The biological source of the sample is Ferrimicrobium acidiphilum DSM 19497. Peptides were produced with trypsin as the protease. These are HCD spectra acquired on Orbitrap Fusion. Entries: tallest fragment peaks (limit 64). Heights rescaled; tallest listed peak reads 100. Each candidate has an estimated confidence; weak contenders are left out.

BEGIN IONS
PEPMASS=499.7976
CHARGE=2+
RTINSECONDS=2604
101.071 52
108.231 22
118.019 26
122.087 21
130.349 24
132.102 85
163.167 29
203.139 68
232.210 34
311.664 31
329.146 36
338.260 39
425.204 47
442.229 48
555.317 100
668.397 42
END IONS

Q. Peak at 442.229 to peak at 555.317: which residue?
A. Gap of 113.088 observed, consistent with residue mass 113.084 for leucine or isoleucine (L/I).

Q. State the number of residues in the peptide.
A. The peptide is 9 residues long.

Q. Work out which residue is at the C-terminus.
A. Leucine or isoleucine, symbol L/I.

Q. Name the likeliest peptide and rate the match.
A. QAELLLQAL
Conf.: 99%
Competing matches: nothing close

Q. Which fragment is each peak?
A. 101.071 = a1, 132.102 = y1, 203.139 = y2, 329.146 = b3, 425.204 = b4-NH3, 442.229 = b4, 555.317 = b5, 668.397 = b6

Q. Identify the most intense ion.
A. m/z 555.317 is b5: the first 5 residues (QAELL), charge 1+.

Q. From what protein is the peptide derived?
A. Serine--tRNA ligase (serS, A0A0D8FR43), residues 317 to 325.